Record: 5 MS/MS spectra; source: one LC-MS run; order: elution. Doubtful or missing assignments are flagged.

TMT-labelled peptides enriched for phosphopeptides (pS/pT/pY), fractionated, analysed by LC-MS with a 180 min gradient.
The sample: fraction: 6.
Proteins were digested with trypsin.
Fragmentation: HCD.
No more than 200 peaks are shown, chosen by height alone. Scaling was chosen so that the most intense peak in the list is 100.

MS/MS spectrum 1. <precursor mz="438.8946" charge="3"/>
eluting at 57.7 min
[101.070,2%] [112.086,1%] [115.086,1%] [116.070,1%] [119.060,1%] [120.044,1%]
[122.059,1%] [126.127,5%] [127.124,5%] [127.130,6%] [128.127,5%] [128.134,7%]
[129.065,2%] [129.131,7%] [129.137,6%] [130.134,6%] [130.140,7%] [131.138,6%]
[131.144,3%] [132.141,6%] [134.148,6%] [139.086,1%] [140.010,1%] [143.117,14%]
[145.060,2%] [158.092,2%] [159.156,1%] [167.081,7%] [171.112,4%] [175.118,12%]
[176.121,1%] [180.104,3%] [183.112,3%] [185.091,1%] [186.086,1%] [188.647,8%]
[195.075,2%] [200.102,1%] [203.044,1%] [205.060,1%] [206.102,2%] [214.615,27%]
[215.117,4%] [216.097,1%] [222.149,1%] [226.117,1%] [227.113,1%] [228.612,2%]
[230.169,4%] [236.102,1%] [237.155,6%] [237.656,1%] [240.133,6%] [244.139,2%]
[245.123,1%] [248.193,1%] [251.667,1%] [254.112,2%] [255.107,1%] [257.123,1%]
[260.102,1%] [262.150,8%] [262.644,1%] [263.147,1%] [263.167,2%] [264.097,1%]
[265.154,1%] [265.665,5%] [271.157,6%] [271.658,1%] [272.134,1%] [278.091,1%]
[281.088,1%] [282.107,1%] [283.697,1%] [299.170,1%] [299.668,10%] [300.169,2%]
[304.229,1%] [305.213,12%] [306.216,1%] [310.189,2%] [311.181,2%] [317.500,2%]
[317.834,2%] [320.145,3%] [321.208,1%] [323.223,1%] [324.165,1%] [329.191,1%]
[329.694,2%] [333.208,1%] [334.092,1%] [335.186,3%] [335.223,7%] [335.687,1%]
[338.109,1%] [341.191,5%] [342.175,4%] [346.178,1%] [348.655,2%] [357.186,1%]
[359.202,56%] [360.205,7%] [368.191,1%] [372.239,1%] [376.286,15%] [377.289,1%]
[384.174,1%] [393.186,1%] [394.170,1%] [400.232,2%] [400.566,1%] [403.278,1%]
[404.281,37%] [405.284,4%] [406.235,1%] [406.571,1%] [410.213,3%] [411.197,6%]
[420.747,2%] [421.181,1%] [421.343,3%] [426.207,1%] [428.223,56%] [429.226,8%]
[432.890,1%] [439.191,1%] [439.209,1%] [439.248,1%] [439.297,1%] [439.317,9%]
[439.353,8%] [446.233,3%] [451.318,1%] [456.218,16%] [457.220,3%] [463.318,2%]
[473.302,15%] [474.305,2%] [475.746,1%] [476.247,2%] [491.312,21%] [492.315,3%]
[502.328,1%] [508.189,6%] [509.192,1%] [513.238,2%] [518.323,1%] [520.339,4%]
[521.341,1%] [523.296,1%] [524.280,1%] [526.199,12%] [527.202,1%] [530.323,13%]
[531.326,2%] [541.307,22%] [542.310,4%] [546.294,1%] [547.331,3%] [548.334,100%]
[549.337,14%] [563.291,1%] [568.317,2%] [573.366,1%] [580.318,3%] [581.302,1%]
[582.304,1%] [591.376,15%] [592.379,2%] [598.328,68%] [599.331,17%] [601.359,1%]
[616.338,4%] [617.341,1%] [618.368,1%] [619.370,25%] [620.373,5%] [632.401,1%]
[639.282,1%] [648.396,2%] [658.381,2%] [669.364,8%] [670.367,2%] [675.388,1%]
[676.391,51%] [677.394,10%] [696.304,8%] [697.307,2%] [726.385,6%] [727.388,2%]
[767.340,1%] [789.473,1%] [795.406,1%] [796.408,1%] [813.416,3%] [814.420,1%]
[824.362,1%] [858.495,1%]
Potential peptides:
#1 (+304.21)-VSGAGLS(+79.97)PSR | 99%
Calculated mass: 1313.6665 Da; Matched intensity: 82%; Backbone bonds with an ion: 9 of 9
Identified fragments: 101.070 is int. GA-28, 112.086 is immonium R-17, 126.127 is reporter ion, 127.124 is reporter ion, 127.130 is reporter ion, 128.127 is reporter ion, 128.134 is reporter ion, 129.065 is int. GA, 129.131 is reporter ion, 129.137 is reporter ion, 130.134 is reporter ion, 130.140 is reporter ion, 131.138 is reporter ion, 131.144 is reporter ion, 132.141 is reporter ion, 134.148 is reporter ion, 143.117 is int. GL-28, 145.060 is int. SG, 158.092 is y1-17, 167.081 is int. PS-18, 171.112 is int. GL, 175.118 is y1, 176.121 is y1 13C, 180.104 is y3^2, 185.091 is int. PS, 186.086 is int. GAG, 214.615 is y4-98^2, 215.117 is y4-98^2 13C, 216.097 is int. SGA, 244.139 is y2-18, 245.123 is y2-17, 262.150 is y2, 271.157 is y5-98^2, 271.658 is y5-98^2 13C, 281.088 is int. LS(+79.97), 299.170 is int. GAGL, 299.668 is y6-98^2, 300.169 is y6-98^2 13C, 305.213 is tag ion, 306.216 is tag ion 13C, 320.145 is y5^2, 335.186 is y7-98^2, 335.687 is y7-98^2 13C, 338.109 is int. GLS(+79.97), 341.191 is y3-18, 342.175 is y3-17, 348.655 is y6^2, 359.202 is y3, 360.205 is y3 13C, 376.286 is a1, 377.289 is a1 13C, 384.174 is y7^2, 404.281 is b1, 405.284 is b1 13C, 406.235 is precursor-98^3, 406.571 is precursor-98^3 13C, 428.223 is y4-98, 429.226 is y4-98 13C, 432.890 is precursor-18^3, 463.318 is a2, 473.302 is b2-18, 474.305 is b2-18 13C, 491.312 is b2, 492.315 is b2 13C, 508.189 is y4-18, 509.192 is y4-18 13C, 520.339 is a3, 521.341 is a3 13C, 526.199 is y4, 527.202 is y4 13C, 530.323 is b3-18, 531.326 is b3-18 13C, 541.307 is y5-98, 542.310 is y5-98 13C, 548.334 is b3, 549.337 is b3 13C, 591.376 is a4, 592.379 is a4 13C, 598.328 is y6-98, 599.331 is y6-98 13C, 601.359 is b4-18, 619.370 is b4, 620.373 is b4 13C, 639.282 is y5, 648.396 is a5, 658.381 is b5-18, 669.364 is y7-98, 670.367 is y7-98 13C, 676.391 is b5, 677.394 is b5 13C, 696.304 is y6, 697.307 is y6 13C, 726.385 is y8-98, 727.388 is y8-98 13C, 767.340 is y7, 789.473 is b6, 813.416 is y9-98, 814.420 is y9-98 13C, 824.362 is y8, 858.495 is b7-98

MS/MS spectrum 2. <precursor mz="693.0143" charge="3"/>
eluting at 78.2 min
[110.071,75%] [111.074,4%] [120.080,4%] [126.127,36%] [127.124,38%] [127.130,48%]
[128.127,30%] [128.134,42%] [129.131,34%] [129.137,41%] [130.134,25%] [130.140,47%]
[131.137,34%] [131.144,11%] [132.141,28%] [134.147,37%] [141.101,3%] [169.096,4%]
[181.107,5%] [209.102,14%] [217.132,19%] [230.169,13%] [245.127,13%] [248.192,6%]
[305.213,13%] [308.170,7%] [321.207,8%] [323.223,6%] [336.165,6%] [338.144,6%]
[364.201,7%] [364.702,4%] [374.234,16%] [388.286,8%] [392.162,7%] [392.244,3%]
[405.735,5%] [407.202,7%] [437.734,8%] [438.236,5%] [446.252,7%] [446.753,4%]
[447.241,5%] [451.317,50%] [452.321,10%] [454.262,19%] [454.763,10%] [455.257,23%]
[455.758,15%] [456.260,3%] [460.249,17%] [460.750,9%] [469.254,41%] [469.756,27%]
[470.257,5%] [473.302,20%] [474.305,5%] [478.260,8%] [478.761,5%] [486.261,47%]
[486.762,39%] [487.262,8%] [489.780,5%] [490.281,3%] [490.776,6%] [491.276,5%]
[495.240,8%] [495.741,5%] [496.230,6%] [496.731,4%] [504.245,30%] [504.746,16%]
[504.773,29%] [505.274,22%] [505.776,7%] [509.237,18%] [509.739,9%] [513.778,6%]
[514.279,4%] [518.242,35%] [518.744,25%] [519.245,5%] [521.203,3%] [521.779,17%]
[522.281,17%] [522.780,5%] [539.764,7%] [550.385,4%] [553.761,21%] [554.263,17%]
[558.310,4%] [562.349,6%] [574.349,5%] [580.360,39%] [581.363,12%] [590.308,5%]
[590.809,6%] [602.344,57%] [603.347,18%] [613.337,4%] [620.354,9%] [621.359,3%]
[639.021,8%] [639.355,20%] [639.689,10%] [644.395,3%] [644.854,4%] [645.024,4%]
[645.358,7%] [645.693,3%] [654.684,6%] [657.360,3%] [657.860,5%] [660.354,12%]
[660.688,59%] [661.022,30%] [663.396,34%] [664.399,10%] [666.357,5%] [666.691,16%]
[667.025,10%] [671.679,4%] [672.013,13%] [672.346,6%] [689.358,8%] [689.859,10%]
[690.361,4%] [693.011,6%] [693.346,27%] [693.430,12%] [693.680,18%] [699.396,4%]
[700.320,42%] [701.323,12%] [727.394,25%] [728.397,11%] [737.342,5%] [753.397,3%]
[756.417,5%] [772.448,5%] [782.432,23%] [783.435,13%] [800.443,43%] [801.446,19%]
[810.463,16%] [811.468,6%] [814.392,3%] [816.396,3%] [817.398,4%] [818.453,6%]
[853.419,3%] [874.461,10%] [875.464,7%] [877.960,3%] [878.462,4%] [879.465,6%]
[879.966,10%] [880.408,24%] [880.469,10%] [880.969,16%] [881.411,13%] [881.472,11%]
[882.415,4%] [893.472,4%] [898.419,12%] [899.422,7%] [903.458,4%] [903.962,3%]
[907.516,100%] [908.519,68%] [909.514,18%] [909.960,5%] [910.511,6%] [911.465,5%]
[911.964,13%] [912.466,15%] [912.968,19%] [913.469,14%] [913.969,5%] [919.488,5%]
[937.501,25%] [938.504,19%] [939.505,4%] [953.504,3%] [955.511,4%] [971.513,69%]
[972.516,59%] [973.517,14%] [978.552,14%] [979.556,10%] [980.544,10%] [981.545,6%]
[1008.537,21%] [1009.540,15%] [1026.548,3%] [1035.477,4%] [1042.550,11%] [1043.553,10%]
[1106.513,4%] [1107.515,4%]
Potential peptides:
#1 (+304.21)-S(+79.97)VEPTHAPFM(+15.99)EK(+304.21) | 99%
Calculated mass: 2076.0248 Da; Matched intensity: 73%; Backbone bonds with an ion: 8 of 11
Identified fragments: 110.071 is immonium H, 111.074 is immonium H 13C, 120.080 is immonium F, 126.127 is reporter ion, 127.124 is reporter ion, 127.130 is reporter ion, 128.127 is reporter ion, 128.134 is reporter ion, 129.131 is reporter ion, 129.137 is reporter ion, 130.134 is reporter ion, 130.140 is reporter ion, 131.137 is reporter ion, 131.144 is reporter ion, 132.141 is reporter ion, 134.147 is reporter ion, 141.101 is int. AP-28, 169.096 is int. AP, 181.107 is int. HA-28, 209.102 is int. HA, 217.132 is int. PF-28, 245.127 is int. PF, 305.213 is tag ion, 336.165 is int. PTH, 364.201 is y3^2, 364.702 is y3^2 13C, 392.162 is int. PFM(+15.99), 405.735 is y4-64^2, 407.202 is int. PTHA, 437.734 is y4^2, 438.236 is y4^2 13C, 451.317 is y1, 452.321 is y1 13C, 454.262 is y5-64^2, 454.763 is y5-64^2 13C, 469.254 is b6-98^2, 469.756 is b6-98^2 13C, 470.257 is b6-98^2 13C2, 473.302 is b2-98, 474.305 is b2-98 13C, 486.261 is y5^2, 486.762 is y5^2 13C, 487.262 is y5^2 13C2, 489.780 is y6-64^2, 490.281 is y6-64^2 13C, 504.773 is b7-98^2, 505.274 is b7-98^2 13C, 505.776 is b7-98^2 13C2, 509.237 is b6-18^2, 509.739 is b6-18^2 13C, 518.242 is b6^2, 518.744 is b6^2 13C, 519.245 is b6^2 13C2, 521.203 is int. PFM(+15.99)E, 521.779 is y6^2, 522.281 is y6^2 13C, 522.780 is y6^2 13C2, 553.761 is b7^2, 554.263 is b7^2 13C, 558.310 is y7-64^2, 562.349 is y2-18, 580.360 is y2, 581.363 is y2 13C, 590.308 is y7^2, 590.809 is y7^2 13C, 602.344 is b3-98, 603.347 is b3-98 13C, 657.360 is y9-64^2, 657.860 is y9-64^2 13C, 660.354 is precursor-98^3, 663.396 is y3-64, 664.399 is y3-64 13C, 671.679 is precursor-64^3, 689.358 is y9^2, 689.859 is y9^2 13C, 690.361 is y9^2 13C2, 693.011 is precursor^3, 699.396 is b4-98, 700.320 is b3, 701.323 is b3 13C, 727.394 is y3, 728.397 is y3 13C, 800.443 is b5-98, 801.446 is b5-98 13C, 810.463 is y4-64, 811.468 is y4-64 13C, 874.461 is y4, 875.464 is y4 13C, 880.408 is b5-18, 881.411 is b5-18 13C, 882.415 is b5-18 13C2, 898.419 is b5, 899.422 is b5 13C, 907.516 is y5-64, 908.519 is y5-64 13C, 909.514 is y5-64 13C2, 910.511 is y5-64 13C3, 937.501 is b6-98, 938.504 is b6-98 13C, 939.505 is b6-98 13C2, 953.504 is y5-18, 971.513 is y5, 972.516 is y5 13C, 973.517 is y5 13C2, 978.552 is y6-64, 979.556 is y6-64 13C, 1008.537 is b7-98, 1009.540 is b7-98 13C, 1035.477 is b6, 1042.550 is y6, 1043.553 is y6 13C, 1106.513 is b7, 1107.515 is b7 13C

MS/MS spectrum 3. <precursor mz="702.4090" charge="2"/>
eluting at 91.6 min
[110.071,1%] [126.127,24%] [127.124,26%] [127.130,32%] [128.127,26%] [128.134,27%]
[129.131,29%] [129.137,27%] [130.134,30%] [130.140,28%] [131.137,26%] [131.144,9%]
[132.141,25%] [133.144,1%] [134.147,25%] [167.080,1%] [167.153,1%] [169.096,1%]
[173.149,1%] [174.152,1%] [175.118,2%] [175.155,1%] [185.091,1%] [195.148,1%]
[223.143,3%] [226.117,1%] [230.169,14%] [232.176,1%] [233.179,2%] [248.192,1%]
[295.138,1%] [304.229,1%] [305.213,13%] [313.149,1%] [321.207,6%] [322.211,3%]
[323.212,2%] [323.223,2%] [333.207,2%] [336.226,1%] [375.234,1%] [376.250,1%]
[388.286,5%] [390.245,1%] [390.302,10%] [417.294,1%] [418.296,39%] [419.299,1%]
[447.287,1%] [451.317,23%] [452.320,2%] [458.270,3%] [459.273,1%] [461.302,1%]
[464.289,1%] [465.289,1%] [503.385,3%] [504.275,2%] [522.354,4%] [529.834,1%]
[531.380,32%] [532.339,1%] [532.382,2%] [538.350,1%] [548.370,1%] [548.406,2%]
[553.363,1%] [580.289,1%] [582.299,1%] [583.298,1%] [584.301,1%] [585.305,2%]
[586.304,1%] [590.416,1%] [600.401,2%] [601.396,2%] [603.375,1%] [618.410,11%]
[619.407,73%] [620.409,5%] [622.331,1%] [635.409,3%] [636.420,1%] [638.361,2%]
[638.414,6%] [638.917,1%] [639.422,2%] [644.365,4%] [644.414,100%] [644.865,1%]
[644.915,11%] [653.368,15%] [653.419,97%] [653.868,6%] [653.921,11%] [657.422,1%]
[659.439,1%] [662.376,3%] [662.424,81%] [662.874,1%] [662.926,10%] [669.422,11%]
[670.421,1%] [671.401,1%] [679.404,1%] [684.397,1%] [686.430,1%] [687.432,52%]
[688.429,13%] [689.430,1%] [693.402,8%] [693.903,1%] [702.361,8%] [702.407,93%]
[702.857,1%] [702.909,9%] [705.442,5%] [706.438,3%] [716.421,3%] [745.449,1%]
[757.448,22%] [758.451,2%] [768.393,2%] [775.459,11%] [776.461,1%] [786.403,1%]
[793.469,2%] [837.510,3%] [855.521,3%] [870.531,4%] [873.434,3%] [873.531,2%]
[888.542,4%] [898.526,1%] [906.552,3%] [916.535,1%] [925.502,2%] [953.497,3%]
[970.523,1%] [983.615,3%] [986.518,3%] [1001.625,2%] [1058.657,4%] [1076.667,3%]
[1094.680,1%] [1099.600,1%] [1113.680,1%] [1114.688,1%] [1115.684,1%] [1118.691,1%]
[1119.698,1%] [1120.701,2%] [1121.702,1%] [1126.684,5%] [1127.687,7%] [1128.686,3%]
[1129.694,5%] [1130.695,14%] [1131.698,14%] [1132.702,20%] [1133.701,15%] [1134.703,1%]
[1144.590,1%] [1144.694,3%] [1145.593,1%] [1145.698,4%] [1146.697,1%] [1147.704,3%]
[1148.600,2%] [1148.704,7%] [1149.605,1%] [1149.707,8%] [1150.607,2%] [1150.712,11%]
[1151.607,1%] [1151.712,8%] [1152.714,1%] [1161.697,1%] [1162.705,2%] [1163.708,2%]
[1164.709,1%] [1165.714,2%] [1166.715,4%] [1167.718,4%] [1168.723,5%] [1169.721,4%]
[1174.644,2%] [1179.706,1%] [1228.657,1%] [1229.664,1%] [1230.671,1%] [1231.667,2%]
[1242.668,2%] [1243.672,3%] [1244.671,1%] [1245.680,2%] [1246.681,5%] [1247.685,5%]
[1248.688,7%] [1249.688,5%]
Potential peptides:
#1 (+304.21)-LLSS(+79.97)PAK(+304.21) | 99%
Calculated mass: 1402.8082 Da; Matched intensity: 58%; Backbone bonds with an ion: 6 of 6
Identified fragments: 126.127 is reporter ion, 127.124 is reporter ion, 127.130 is reporter ion, 128.127 is reporter ion, 128.134 is reporter ion, 129.131 is reporter ion, 129.137 is reporter ion, 130.134 is reporter ion, 130.140 is reporter ion, 131.137 is reporter ion, 131.144 is reporter ion, 132.141 is reporter ion, 133.144 is reporter ion, 134.147 is reporter ion, 169.096 is int. PA, 305.213 is tag ion, 390.302 is a1, 418.296 is b1, 419.299 is b1 13C, 451.317 is y1, 452.320 is y1 13C, 503.385 is a2, 522.354 is y2, 531.380 is b2, 532.382 is b2 13C, 590.416 is a3, 600.401 is b3-18, 601.396 is y3-18, 618.410 is b3, 619.407 is y3, 620.409 is y3 13C, 653.419 is precursor-98^2, 653.921 is precursor-98^2 13C, 687.432 is b4-98, 688.429 is b4-98 13C, 689.430 is b4-98 13C2, 693.402 is precursor-18^2, 693.903 is precursor-18^2 13C, 702.407 is precursor^2, 702.909 is precursor^2 13C, 768.393 is y4-18, 775.459 is y5-98, 776.461 is y5-98 13C, 786.403 is y4, 855.521 is b6-98, 873.434 is y5, 888.542 is y6-98, 925.502 is a6, 953.497 is b6, 986.518 is y6

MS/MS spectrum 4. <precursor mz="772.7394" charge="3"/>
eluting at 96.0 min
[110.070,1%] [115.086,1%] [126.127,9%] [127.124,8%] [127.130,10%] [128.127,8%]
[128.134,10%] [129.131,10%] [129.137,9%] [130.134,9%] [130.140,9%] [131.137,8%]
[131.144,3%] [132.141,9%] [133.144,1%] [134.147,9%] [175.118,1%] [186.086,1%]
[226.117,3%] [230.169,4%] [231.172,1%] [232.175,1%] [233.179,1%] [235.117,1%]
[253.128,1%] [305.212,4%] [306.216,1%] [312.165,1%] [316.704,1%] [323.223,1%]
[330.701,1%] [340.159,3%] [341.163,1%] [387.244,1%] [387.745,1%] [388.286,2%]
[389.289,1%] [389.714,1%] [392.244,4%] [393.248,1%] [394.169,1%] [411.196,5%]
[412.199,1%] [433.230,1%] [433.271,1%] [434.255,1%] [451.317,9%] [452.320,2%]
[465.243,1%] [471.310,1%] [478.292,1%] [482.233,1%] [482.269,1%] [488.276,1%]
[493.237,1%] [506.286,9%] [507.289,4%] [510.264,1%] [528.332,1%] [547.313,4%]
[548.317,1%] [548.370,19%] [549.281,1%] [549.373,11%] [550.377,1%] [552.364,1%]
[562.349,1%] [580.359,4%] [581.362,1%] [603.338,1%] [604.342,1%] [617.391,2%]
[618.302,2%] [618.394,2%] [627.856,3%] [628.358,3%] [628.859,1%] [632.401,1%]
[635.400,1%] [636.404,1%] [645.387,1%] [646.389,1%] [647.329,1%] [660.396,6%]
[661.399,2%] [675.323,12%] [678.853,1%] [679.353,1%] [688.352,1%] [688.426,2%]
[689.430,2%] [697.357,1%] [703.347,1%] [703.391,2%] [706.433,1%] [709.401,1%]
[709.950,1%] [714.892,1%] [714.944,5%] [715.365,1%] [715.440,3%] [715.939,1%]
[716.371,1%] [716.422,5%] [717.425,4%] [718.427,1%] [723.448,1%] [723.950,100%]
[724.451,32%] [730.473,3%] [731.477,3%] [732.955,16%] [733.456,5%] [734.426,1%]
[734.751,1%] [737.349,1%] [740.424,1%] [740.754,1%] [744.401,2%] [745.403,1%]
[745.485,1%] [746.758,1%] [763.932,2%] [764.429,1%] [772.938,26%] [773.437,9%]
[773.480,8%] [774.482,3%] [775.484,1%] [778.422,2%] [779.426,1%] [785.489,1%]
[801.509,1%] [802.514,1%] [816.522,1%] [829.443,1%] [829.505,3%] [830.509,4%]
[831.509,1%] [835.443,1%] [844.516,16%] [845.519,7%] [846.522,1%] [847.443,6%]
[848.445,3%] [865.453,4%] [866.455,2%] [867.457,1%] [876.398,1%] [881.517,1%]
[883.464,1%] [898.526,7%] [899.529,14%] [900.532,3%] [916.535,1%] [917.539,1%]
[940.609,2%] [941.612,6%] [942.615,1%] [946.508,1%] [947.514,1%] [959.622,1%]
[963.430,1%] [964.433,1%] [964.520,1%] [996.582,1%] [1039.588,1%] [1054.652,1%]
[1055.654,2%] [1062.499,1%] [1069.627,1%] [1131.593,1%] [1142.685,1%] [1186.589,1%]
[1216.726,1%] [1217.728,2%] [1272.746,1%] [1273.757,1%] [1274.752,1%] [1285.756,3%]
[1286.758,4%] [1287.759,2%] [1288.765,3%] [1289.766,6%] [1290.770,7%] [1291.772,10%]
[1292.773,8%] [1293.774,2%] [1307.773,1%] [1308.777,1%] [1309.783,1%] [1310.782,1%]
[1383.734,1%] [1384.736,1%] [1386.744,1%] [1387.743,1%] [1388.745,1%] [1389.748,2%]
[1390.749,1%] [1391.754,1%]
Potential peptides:
#1 (+304.21)-QNLLAPQNAVSS(+79.97)EEK(+304.21) | 55%
#2 (+304.21)-QNLLAPQNAVS(+79.97)SEEK(+304.21) | 30%
Localization is not certain.
Identified fragments for the leading candidate: 126.127 is reporter ion, 127.124 is reporter ion, 127.130 is reporter ion, 128.127 is reporter ion, 128.134 is reporter ion, 129.131 is reporter ion, 129.137 is reporter ion, 130.134 is reporter ion, 130.140 is reporter ion, 131.137 is reporter ion, 131.144 is reporter ion, 132.141 is reporter ion, 133.144 is reporter ion, 134.147 is reporter ion, 305.212 is tag ion, 306.216 is tag ion 13C, 389.714 is y4-98^2, 433.230 is y5-98^2, 433.271 is b1, 451.317 is y1, 452.320 is y1 13C, 547.313 is b2, 548.317 is b2 13C, 562.349 is y2-18, 580.359 is y2, 581.362 is y2 13C, 632.401 is a3, 660.396 is b3, 661.399 is b3 13C, 709.401 is y3, 778.422 is y4-98, 779.426 is y4-98 13C, 816.522 is a5, 844.516 is b5, 845.519 is b5 13C, 846.522 is b5 13C2, 865.453 is y5-98, 866.455 is y5-98 13C, 867.457 is y5-98 13C2, 876.398 is y4, 963.430 is y5, 964.433 is y5 13C, 964.520 is y6-98, 1062.499 is y6, 1069.627 is b7

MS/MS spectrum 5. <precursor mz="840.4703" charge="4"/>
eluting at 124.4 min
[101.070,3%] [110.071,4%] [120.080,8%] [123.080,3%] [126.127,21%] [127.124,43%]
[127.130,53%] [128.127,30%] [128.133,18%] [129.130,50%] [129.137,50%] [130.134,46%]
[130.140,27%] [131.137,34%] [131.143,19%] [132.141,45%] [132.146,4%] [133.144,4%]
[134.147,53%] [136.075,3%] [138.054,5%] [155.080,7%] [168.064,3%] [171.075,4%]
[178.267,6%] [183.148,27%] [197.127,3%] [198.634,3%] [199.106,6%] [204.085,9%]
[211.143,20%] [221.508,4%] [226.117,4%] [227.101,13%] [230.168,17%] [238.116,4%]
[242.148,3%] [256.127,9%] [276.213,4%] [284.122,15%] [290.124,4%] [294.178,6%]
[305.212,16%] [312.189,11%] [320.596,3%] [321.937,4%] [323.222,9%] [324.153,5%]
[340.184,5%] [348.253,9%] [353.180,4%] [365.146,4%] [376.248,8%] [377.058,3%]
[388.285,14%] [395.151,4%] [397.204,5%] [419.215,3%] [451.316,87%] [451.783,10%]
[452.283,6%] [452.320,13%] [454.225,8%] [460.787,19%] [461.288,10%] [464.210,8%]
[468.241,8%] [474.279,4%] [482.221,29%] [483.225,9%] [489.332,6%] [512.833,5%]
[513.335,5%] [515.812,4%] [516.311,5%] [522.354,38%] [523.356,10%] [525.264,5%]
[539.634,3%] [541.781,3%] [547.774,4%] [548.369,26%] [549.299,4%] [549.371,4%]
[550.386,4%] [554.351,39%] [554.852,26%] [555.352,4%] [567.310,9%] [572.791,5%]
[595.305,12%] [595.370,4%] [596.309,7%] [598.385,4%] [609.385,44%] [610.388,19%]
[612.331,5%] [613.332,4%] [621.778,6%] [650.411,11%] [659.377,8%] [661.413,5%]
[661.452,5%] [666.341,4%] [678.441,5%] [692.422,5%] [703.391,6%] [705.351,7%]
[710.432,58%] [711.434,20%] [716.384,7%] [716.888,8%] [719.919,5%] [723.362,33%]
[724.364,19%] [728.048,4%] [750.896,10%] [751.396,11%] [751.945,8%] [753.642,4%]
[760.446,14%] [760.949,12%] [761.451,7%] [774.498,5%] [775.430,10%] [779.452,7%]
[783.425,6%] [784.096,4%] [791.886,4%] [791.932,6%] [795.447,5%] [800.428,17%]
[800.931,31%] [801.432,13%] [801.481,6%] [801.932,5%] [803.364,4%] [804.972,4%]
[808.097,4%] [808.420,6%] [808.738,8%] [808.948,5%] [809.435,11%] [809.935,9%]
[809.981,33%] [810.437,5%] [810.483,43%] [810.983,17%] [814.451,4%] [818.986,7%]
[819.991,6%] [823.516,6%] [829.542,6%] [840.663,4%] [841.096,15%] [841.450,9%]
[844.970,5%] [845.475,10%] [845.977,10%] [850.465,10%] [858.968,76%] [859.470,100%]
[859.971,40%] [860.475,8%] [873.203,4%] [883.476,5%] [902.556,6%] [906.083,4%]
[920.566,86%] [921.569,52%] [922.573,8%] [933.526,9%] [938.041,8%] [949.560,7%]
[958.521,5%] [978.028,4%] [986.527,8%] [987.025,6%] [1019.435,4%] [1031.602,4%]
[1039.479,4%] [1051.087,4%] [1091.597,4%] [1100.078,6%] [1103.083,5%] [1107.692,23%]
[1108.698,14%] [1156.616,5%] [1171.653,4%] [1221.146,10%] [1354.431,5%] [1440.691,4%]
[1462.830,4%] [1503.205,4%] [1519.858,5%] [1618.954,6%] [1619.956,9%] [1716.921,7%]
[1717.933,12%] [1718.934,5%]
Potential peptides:
#1 (+304.21)-SSIK(+304.21)T(+79.97)PESVVPTGPELQPLTSAK(+304.21) | 90%
Calculated mass: 3357.8618 Da; Matched intensity: 74%; Backbone bonds with an ion: 11 of 22
Identified fragments: 101.070 is immonium Q, 126.127 is reporter ion, 127.124 is reporter ion, 127.130 is reporter ion, 128.127 is reporter ion, 128.133 is reporter ion, 129.130 is reporter ion, 129.137 is reporter ion, 130.134 is reporter ion, 130.140 is reporter ion, 131.137 is reporter ion, 131.143 is reporter ion, 132.141 is reporter ion, 132.146 is reporter ion, 133.144 is reporter ion, 134.147 is reporter ion, 155.080 is int. GP, 183.148 is int. PL-28, 197.127 is int. VP, 199.106 is int. PT, 211.143 is int. PL, 226.117 is int. QP, 227.101 is int. PE, 238.116 is int. PTG-18, 242.148 is int. LQ, 256.127 is int. PTG, 284.122 is int. GPE, 294.178 is int. PLT-18, 305.212 is tag ion, 312.189 is int. PLT, 340.184 is int. PEL, 353.180 is int. PTGP, 397.204 is int. GPEL, 451.316 is y1, 451.783 is y6-18^2, 452.283 is int. LQPL, 452.320 is y1 13C, 460.787 is y6^2, 461.288 is y6^2 13C, 468.241 is int. PELQ, 482.221 is int. PTGPE, 483.225 is int. PTGPE 13C, 512.833 is b4^2, 513.335 is b4^2 13C, 515.812 is y7-18^2, 516.311 is y7-18^2 13C, 522.354 is y2, 523.356 is y2 13C, 554.351 is b5-98^2, 554.852 is b5-98^2 13C, 555.352 is b5-98^2 13C2, 595.305 is int. PTGPEL, 596.309 is int. PTGPEL 13C, 609.385 is y3, 610.388 is y3 13C, 692.422 is y4-18, 710.432 is y4, 711.434 is y4 13C, 716.384 is b7^2, 716.888 is b7^2 13C, 750.896 is b8-18^2, 751.396 is b8-18^2 13C, 760.446 is b9-98^2, 760.949 is b9-98^2 13C, 761.451 is b9-98^2 13C2, 800.428 is b9-18^2, 800.931 is b9-18^2 13C, 801.432 is b9-18^2 13C2, 801.932 is b9-18^2 13C3, 809.435 is b9^2, 809.935 is b9^2 13C, 809.981 is b10-98^2, 810.437 is b9^2 13C2, 810.483 is b10-98^2 13C, 810.983 is b10-98^2 13C2, 823.516 is y5, 858.968 is b10^2, 859.470 is b10^2 13C, 859.971 is b10^2 13C2, 860.475 is b10^2 13C3, 902.556 is y6-18, 920.566 is y6, 921.569 is y6 13C, 922.573 is y6 13C2, 986.527 is b13^2, 987.025 is b13^2 13C, 1031.602 is y7-17, 1107.692 is b5-98, 1108.698 is b5-98 13C, 1618.954 is b10-98, 1619.956 is b10-98 13C, 1716.921 is b10, 1717.933 is b10 13C, 1718.934 is b10 13C2